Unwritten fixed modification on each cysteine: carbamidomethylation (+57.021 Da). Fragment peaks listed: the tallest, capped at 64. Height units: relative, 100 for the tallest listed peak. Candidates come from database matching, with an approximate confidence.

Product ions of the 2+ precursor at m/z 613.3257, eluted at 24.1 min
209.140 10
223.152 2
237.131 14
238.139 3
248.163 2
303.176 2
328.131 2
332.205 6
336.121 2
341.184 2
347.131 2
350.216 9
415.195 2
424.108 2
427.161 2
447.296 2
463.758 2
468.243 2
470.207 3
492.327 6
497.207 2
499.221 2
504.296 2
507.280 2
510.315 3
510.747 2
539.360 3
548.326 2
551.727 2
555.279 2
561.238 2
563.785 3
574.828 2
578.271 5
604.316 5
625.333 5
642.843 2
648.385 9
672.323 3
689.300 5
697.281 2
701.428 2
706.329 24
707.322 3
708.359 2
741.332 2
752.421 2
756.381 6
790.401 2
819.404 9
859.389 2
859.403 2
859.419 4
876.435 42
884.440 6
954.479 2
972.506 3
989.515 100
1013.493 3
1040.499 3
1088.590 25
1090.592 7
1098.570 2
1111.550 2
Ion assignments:
- y2 +NR(+14.02), 303.18
- y5 +MGS, 578.27
- y6 +Q, 706.33
- y7 +L, 819.40
- y8 +G, 876.44
- y9 +I, 989.52
- y10 +V, 1088.59
- b2 +HV, 237.13
- b3 +I, 350.22
- b6 +GLQ, 648.39
- y5-NH3, 561.24
- y6-NH3, 689.30
- y8-NH3, 859.40
- y9-NH3, 972.51
- b3-H2O, 332.21
- b10-NH3(2+), 510.75
- a2, 209.14
- precursor-H2O(2+), 604.32
Call: HVIGLQMGSNR(+14.02) (prob. 85%)
Theoretical neutral mass: 1224.6397 Da; Explained intensity: 69%; Backbone bonds with an ion: 7 of 10; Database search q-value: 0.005; From protein: Transgelin (TAGLN, Q01995); Protein positions: 173-183; Organism: Homo sapiens; Observed mass: 1224.637 Da; Stretches of unproven order: M7-S9, N10-R11

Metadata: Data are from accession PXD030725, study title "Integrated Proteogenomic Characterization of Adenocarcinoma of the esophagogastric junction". The sample originates from Homo sapiens. Digest: trypsin. The mass spectrometer was autoflex.